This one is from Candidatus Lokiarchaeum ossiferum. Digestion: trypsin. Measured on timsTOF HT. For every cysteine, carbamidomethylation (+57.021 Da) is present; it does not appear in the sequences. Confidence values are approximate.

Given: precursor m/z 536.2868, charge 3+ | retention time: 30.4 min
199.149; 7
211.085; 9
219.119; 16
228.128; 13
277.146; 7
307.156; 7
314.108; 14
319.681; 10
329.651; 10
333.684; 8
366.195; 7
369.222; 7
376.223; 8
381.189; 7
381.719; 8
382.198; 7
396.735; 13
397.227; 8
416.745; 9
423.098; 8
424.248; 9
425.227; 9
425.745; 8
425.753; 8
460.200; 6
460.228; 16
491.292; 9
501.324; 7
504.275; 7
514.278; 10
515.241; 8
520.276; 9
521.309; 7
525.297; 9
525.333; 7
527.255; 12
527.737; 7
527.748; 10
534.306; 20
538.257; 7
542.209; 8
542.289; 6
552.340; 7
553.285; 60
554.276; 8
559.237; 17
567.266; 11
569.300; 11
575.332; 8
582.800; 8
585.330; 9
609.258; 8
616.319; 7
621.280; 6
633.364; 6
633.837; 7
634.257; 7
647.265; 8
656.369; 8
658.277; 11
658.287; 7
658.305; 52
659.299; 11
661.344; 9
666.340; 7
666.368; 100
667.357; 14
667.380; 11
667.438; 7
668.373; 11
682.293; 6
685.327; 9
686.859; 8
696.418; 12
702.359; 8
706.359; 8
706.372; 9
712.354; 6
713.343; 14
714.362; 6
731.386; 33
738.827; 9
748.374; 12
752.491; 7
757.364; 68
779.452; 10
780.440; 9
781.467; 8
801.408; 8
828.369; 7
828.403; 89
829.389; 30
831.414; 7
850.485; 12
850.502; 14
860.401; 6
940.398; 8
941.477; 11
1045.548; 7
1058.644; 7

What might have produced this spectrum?
1) NRPGQLIAVVCHDK	0.99

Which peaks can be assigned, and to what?
m/z 277.146: b5++
m/z 329.651: y5++
m/z 333.684: b6++
m/z 381.189: y3-H2O+
m/z 381.719: b7-NH3++
m/z 416.745: b8-H2O++
m/z 425.227: b4+
m/z 425.745: b8++
m/z 542.209: y4-NH3+
m/z 553.285: b5+
m/z 559.237: y4+
m/z 658.305: y5+
m/z 666.368: b6+
m/z 757.364: y6+
m/z 779.452: b7+
m/z 828.403: y7+
m/z 850.485: b8+
m/z 941.477: y8+

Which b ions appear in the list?
b4, b5, b6, b7 and b8.

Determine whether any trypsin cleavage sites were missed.
Zero missed sites.